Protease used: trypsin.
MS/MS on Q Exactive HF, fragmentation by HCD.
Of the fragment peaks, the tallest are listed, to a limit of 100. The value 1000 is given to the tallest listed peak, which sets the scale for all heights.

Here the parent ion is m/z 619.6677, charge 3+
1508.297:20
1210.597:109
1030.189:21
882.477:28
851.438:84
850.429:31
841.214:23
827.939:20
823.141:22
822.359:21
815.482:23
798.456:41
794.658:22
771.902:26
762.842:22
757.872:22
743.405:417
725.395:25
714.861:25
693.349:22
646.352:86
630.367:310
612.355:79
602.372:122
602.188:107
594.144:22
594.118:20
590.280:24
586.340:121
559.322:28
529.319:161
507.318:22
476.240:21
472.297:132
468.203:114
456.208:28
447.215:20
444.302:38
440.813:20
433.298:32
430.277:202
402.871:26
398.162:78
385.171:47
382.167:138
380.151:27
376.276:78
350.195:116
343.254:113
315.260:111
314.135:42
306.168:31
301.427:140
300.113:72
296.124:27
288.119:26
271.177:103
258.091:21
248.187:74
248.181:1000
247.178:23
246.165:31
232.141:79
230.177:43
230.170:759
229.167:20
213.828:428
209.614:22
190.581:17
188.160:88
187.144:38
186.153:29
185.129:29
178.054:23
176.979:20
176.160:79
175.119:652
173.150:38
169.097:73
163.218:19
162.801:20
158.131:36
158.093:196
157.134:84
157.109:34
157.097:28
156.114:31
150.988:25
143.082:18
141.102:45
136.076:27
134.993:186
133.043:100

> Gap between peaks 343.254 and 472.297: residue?
The distance between the peaks is 129.043, which fits the residue mass of glutamate (E), 129.043.

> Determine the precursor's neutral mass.
1855.981 Da, the result of (m/z minus 1.00728) times 3.

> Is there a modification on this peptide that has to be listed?
Yes, it is modified: a TMT 6/10/11-plex tag on the N-terminus and carbamidomethylation on C7.

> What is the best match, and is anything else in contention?
(tmt)-LEGTPAC(cam)RPSEAALR
Confidence: confident, 99%

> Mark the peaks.
230.17 [intact tag] | 175.12 [y1] | 743.41 [y7] | 630.37 [b4] | 430.28 [y4] | 158.09 [y1-NH3] | 529.32 [b3] | 472.30 [b2] | 602.37 [a4] | 343.25 [b1] | 315.26 [a1] | 1210.60 [y11-NH3] | 271.18 [y2-NH3] | 133.04 [imm C(cam)] | 646.35 [y6] | 612.36 [b4-H2O] | 385.17 [int EGTP] | 314.14 [int PSE] | 798.46 [b6] | 444.30 [a2] | 157.11 [y1-H2O] | 456.21 [int PSEAA] | 559.32 [y5] | 882.48 [y8-NH3] | 296.12 [int PSE-H2O] | 288.12 [int EGT] | 725.40 [y7-H2O] | 693.35 [y13^2] | 757.87 [y14^2]

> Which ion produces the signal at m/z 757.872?
m/z: 757.872 | Ion: y14^2 | Description: the last 14 residues (EGTPACRPSEAALR), charge 2+